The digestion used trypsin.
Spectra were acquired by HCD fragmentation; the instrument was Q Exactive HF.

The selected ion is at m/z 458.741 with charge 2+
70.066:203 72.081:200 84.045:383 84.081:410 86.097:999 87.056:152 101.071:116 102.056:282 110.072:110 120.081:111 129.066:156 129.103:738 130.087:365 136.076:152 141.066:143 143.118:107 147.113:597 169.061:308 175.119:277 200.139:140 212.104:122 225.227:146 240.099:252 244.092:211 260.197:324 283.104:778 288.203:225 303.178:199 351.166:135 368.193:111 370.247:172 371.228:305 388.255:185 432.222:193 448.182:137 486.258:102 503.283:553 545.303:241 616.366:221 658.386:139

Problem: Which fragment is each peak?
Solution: y1 +K = 147.113; y2 +L = 260.197; y3 +Q = 388.255; y4 +D = 503.283; y5 +L = 616.366; y1-H2O = 129.103; y1-NH3 = 130.087; y3-H2O = 370.247; y3-NH3 = 371.228; y4-NH3 = 486.258; b2-H2O = 169.061; b3-H2O = 283.104; a1 = 102.056; internal DQ = 244.092; imm E-H2O = 84.045; imm K-NH3 = 84.081; imm L/I = 86.097; imm N = 87.056; imm Q = 101.071

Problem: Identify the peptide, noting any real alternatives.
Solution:
  EGNLDQLK: confident, 99%

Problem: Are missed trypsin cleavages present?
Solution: Zero.

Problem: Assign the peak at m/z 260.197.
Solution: m/z 260.197 is y2: the last 2 residues (LK), charge 1+.

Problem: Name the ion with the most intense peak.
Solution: The ion observed at m/z 86.097 is imm L/I. It represents the immonium ion of leucine or isoleucine.